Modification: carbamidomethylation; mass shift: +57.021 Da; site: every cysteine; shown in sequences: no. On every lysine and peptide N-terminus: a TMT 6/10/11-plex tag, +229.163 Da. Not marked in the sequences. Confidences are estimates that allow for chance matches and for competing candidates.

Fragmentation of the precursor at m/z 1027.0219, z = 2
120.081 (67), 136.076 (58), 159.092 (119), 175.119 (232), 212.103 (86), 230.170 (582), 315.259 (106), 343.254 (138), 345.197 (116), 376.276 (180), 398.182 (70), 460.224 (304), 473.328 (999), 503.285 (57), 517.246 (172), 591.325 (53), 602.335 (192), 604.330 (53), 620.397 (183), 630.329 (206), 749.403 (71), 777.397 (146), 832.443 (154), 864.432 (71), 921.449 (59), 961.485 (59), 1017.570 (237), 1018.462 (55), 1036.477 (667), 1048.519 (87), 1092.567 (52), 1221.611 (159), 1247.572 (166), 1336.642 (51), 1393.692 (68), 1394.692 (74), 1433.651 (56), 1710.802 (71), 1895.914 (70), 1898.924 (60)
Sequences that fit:
1. LCTLDESVSLATMIDR	0.90
Formula: C83[13C]4H150N21[15N]O30S2
Theoretical neutral mass: 2052.0434 Da
Share of listed intensity explained: 31%
Bond coverage: 8 of 15
From protein: NIF3-like protein 1 (NIF3L1, Q9GZT8)
Location: 253-268
Neutral mass: 2052.029 Da
Order not fixed by the main ion series: V8-D15
Annotation: y1 (175.119), intact tag (230.170), a1 (315.259), b1 (343.254), b2 (503.285), y4-NH3 (517.246), b3 (604.330), b5 (832.443), b6 (961.485), b7 (1048.519), y10 (1092.567), y11 (1221.611), y12 (1336.642), y15 (1710.802)

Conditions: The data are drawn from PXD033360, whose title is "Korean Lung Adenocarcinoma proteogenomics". The material is from Homo sapiens. Experimental condition: material: lung tissue; clinical group: never-smoker lung adenocarcinoma without EGFR or ALK alteration; extract: tryptic peptides, high-pH reversed-phase fraction, global proteome; fraction: 17. The protease used was trypsin. Fragment spectra were generated by HCD and measured on Q Exactive.